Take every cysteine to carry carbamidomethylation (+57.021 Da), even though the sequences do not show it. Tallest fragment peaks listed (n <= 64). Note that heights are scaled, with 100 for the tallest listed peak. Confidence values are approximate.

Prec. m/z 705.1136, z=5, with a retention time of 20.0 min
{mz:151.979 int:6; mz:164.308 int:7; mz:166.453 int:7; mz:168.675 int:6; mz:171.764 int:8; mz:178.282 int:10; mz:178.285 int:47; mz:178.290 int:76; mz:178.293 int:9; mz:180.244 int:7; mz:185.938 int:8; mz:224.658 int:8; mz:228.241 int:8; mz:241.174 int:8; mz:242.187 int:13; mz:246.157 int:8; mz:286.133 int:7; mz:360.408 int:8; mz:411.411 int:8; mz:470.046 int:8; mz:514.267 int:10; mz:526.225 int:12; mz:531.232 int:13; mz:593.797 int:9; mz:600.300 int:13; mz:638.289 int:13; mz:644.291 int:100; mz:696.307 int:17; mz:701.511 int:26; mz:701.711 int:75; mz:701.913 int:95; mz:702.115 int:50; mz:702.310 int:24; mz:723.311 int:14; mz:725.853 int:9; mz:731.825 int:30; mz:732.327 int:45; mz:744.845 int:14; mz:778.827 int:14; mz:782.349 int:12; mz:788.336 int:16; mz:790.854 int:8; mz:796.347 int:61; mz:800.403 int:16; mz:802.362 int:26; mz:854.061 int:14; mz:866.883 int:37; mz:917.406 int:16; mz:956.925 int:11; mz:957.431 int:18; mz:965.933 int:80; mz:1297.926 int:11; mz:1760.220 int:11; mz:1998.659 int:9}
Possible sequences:
  RM[Oxidation]AEENKWTDNAEPTEDSSDYHVTTSQHAR, probability 90%
Modifications: oxidation on M2 | Monoisotopic mass: 3520.5186 Da | Intensity explained: 66% | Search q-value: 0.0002 | Neutral mass: 3520.532 Da
Ions assigned: 644.291: y17+++ | 701.913: parent-NH3^5 iso1 | 965.933: y17++ | 701.711: parent-NH3^5 | 796.347: b13++ | 702.115: parent-NH3^5 iso2 | 732.327: b12++ iso1 | 866.883: y15++ | 731.825: b12++ | 701.511: parent-H2O^5 | 802.362: y14++ | 702.310: parent-NH3^5 iso3 | 957.431: y17-H2O++ iso1 | 696.307: b11++ | 917.406: y16++ | 800.403: y7 | 723.311: b12-NH3++ | 744.845: y13++ | 600.300: y10++ | 531.232: b13+++ | 956.925: y17-H2O++ | 246.157: y2 | 286.133: b2-H2O

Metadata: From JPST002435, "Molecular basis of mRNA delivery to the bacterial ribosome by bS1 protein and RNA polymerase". Species of origin: Escherichia coli. Experimental condition: fraction: peptide SEC fraction 7. Enzymatic digestion was performed using trypsin. For these measurements the instrument was Orbitrap Fusion Lumos and fragmentation was done by HCD.